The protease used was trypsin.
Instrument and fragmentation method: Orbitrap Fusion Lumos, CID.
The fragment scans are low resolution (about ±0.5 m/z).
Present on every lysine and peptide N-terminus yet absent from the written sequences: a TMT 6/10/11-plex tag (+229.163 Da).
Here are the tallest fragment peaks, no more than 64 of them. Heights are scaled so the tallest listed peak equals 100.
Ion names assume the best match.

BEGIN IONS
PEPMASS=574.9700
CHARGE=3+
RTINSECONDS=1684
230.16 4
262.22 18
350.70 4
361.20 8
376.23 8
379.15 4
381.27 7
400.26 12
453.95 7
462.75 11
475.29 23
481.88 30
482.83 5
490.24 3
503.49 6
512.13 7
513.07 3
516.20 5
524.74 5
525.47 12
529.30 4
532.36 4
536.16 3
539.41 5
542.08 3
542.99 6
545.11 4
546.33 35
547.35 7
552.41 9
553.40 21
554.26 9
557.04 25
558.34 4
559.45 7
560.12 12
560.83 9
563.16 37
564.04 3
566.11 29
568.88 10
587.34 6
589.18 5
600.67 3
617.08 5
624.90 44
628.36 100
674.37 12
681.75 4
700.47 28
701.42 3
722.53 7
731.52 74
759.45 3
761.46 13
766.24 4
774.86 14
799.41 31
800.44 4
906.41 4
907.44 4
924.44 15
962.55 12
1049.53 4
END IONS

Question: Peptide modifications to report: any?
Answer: Yes. Present: dioxidation on M6.

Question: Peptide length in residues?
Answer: Length: 13 residues.

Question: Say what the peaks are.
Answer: 262.22 (y2+ +SR), 361.20 (y3+ +V), 475.29 (y4+ +N), 546.33 (y5+ +A), 674.37 (y6+ +Q), 761.46 (y7+ +S), 381.27 (y7++), 924.44 (y8+ +M[Dioxidation]), 462.75 (y8++), 568.88 (y10++ +LV), 587.34 (b3+ +DIE), 700.47 (b4+ +L), 799.41 (b5+ +V), 400.26 (b5++), 962.55 (b6+ +M[Dioxidation]), 481.88 (b6++), 1049.53 (b7+ +S), 525.47 (b7++), 624.90 (b9++ +QA), 731.52 (b11++ +NV), 774.86 (b12++ +S), 529.30 (y5-NH3+), 906.41 (y8-H2O+), 559.45 (a3+), 547.35 (y5+ 13C), 701.42 (b4+ 13C), 800.44 (b5+ 13C)

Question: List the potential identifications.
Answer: DIELVM[Dioxidation]SQANVSR
Estimated confidence: probable, 90%

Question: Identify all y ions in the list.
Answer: y2, y3, y4, y5, y6, y7, y8 and y10.

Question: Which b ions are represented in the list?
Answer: b3, b4, b5, b6, b7, b9, b11 and b12.

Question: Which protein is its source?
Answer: Nascent polypeptide-associated complex subunit alpha (NACA, Q13765), residues 180 to 192.